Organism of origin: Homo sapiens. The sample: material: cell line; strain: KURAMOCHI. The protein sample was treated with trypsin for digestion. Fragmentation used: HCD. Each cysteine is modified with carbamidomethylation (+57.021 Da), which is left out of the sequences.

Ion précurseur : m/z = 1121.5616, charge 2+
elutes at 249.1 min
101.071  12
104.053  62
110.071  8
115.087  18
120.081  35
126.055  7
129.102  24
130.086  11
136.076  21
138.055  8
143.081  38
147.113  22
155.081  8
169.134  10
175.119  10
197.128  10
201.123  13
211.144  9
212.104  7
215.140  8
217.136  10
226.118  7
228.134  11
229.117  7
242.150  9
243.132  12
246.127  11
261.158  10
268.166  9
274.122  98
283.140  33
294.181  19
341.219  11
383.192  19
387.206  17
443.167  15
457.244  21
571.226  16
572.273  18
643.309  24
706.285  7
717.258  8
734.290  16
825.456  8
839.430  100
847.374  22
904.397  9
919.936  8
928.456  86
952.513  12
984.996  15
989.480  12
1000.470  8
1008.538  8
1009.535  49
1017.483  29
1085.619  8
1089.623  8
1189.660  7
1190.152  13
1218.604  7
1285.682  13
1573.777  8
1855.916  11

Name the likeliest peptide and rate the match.
  [Carbamyl]-VMLPGQCQYLGLPVADYFK (99%)

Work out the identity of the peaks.
mz,ion
839.430,y7
274.122,b2
928.456,y16^2
104.053,imm M
1009.535,y9
143.081,b1
120.081,imm F
283.140,internal-PGQ
643.309,y5
129.102,y1-H2O
147.113,y1
136.076,imm Y
457.244,y3
294.181,y2
383.192,internal-PVAD
115.087,a1
572.273,y4
387.206,b3
571.226,internal-PGQCQ
734.290,internal-PGQCQY
984.996,y17^2
1285.682,y11
101.071,imm Q
952.513,y8
130.086,y1-NH3
246.127,a2
1855.916,y16
169.134,internal-PV-CO
197.128,internal-PV
268.166,internal-LPG
211.144,internal-LP
1573.777,y13
919.936,y16-NH3^2
155.081,internal-PG